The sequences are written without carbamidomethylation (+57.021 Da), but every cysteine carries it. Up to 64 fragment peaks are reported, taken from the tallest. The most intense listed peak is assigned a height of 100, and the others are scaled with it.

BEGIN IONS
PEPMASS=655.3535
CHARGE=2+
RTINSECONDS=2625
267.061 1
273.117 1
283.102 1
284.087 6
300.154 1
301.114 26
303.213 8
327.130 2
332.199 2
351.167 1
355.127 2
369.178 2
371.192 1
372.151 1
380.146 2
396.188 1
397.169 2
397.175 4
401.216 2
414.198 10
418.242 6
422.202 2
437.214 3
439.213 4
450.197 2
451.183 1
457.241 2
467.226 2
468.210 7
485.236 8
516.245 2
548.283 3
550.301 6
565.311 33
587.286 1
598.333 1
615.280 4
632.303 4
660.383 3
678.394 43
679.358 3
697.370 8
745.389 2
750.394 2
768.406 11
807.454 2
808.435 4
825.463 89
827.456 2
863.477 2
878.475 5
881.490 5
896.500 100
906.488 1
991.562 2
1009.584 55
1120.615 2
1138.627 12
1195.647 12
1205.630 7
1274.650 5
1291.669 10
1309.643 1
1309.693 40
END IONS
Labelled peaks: 303.21 (y(2) +RK); 418.24 (y(3) +D); 565.31 (y(4) +F); 678.39 (y(5) +I); 825.46 (y(6) +F); 896.50 (y(7) +A); 1009.58 (y(8) +L); 1138.63 (y(9) +E); 1195.65 (y(10) +G); 598.33 (y(10)++); 301.11 (b(3) +NGE); 414.20 (b(4) +L); 485.24 (b(5) +A); 632.30 (b(6) +F); 745.39 (b(7) +I); 401.22 (y(3)-NH3); 548.28 (y(4)-NH3); 660.38 (y(5)-H2O); 807.45 (y(6)-H2O); 808.44 (y(6)-NH3); 1120.62 (y(9)-H2O); 283.10 (b(3)-H2O); 284.09 (b(3)-NH3); 396.19 (b(4)-H2O); 397.17 (b(4)-NH3); 467.23 (b(5)-H2O); 468.21 (b(5)-NH3); 615.28 (b(6)-NH3); 273.12 (a(3)); 457.24 (a(5)); 1309.69 (precursor); 300.15 (int GEL); 332.20 (int LAF); 371.19 (int GELA)
Proposed peptide: NGELAFIFDRK
Confidence: 99%
Elemental formula: C60H92N16O17; Intensity explained: 83%; Cleavages seen: 9 of 10; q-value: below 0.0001; Observed mass: 1308.692 Da

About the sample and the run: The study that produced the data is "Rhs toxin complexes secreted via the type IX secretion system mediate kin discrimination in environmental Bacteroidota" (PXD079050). The sample under study is from Chryseobacterium nematophagum. The sample: material: culture supernatant (secreted proteins); time: overnight culture; extract: TCA precipitation. The protease used was trypsin. For these measurements the instrument was timsTOF HT.